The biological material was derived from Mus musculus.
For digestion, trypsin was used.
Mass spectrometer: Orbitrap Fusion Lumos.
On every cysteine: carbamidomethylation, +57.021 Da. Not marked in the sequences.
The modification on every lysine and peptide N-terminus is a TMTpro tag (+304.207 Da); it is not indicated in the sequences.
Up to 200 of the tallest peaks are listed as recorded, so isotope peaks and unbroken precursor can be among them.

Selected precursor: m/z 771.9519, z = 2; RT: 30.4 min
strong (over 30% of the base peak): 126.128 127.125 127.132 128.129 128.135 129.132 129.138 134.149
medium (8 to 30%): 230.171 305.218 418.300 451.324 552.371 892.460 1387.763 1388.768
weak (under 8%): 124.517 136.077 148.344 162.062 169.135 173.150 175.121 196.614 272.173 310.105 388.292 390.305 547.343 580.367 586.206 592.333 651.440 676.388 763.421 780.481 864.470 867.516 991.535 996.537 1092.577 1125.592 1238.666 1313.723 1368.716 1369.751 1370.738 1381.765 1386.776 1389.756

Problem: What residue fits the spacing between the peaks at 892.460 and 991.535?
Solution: The spacing of 99.075 matches valine (V), whose residue mass is 99.068.

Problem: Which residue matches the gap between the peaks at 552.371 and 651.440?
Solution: Taking the difference yields 99.069, in agreement with valine (V), residue mass 99.068.

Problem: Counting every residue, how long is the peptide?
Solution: Residues: 8.

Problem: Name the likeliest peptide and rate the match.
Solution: LEESEVTK
Reliability: confident

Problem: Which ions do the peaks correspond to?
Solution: tag reporter = 126.13, tag reporter = 127.13, tag reporter = 127.13, tag reporter = 128.13, tag reporter = 128.14, tag reporter = 129.13, tag reporter = 129.14, tag reporter = 134.15, intact tag = 305.22, a1+ = 390.31, b1+ = 418.30, y1+ = 451.32, b2+ = 547.34, y2+ = 552.37, y3+ = 651.44, b3+ = 676.39, b4+ = 763.42, y4+ = 780.48, a5+ = 864.47, y5+ = 867.52, b5+ = 892.46, b6+ = 991.54, b7+ = 1092.58, y7+ = 1125.59